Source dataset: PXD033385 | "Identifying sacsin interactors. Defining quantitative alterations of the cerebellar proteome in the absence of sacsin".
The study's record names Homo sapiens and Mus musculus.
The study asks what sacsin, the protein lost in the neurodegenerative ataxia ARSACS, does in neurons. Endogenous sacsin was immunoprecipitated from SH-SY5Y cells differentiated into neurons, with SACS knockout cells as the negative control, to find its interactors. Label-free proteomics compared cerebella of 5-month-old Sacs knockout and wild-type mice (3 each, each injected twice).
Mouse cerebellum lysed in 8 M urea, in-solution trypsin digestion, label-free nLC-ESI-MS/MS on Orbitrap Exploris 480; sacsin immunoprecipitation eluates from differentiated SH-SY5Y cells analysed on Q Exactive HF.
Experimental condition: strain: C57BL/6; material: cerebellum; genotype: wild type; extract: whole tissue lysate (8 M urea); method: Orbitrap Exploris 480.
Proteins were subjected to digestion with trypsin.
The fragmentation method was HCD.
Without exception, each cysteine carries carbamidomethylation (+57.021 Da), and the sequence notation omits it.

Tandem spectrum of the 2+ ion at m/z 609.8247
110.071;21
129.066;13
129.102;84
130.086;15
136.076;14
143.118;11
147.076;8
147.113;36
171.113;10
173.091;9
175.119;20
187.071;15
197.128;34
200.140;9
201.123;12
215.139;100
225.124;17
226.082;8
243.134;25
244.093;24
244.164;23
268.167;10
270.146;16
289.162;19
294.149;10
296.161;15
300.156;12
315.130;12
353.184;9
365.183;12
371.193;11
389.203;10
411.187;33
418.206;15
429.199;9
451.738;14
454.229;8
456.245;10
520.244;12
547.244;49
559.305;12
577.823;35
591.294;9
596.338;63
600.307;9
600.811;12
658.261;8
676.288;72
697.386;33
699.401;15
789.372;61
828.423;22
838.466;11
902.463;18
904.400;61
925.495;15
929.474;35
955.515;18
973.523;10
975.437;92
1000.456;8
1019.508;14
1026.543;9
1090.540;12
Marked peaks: y1-H2O = 129.102, y1-NH3 = 130.086, y1 = 147.113, b2 = 200.140, y2 = 294.149, y4-CH4SO = 456.245, y4 = 520.244, prec-CH4SO++ = 577.823, b7 = 699.401, b9 = 925.495, y9-CH4SO = 955.515, y9 = 1019.508, y10-CH4SO = 1026.543, y10 = 1090.540
Rank 1: KAGLELSPEM(ox)K
How sure: 0.90
Precursor error: +1.9 ppm | Bond coverage: 5 of 10 | Measured neutral mass: 1217.635 Da | Residues the ladder does not order: G3-S7, P8-E9